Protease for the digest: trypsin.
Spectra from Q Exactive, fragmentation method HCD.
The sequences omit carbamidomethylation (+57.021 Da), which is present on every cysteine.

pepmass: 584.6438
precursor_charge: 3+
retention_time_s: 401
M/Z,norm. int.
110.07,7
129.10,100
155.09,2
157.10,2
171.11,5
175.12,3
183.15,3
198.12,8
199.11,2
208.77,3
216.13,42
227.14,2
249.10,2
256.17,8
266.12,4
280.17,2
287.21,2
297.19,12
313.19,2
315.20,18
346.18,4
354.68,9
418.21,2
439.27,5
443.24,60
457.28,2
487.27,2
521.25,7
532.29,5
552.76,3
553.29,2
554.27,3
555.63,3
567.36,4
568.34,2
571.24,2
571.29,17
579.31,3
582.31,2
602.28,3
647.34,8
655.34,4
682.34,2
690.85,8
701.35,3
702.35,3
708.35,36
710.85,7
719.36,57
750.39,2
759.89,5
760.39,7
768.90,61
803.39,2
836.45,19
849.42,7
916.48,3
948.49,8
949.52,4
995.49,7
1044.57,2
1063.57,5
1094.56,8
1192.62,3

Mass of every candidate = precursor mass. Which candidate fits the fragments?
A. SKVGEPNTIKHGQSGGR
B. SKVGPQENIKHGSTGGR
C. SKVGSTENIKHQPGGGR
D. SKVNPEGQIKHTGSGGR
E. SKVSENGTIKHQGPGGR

C. Counting the matched b and y ions gives 6 for A, 6 for B, 21 for C, 6 for D and 16 for E.

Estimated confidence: high
Annotation: {"imm. H": 110.07, "VG-CO internal": 129.10, "VG internal": 157.10, "y1": 175.12, "b2-H2O": 198.12, "b2-NH3": 199.11, "b2": 216.13, "HQ internal": 266.12, "a3": 287.21, "b3-H2O": 297.19, "b3": 315.20, "y4": 346.18, "y7++": 354.68, "y5": 443.24, "y10++": 532.29, "y6-NH3": 554.27, "y16+++": 555.63, "y6": 571.29, "b11-H2O++": 582.31, "y12++": 647.34, "b12++": 655.34, "y13-NH3++": 682.34, "y13++": 690.85, "y7": 708.35, "y14-NH3++": 710.85, "y14++": 719.36, "y15-H2O++": 759.89, "y15-NH3++": 760.39, "y15++": 768.90, "b8": 803.39, "y8": 836.45, "b9": 916.48, "y9": 949.52, "b10": 1044.57, "y10": 1063.57, "y11": 1192.62}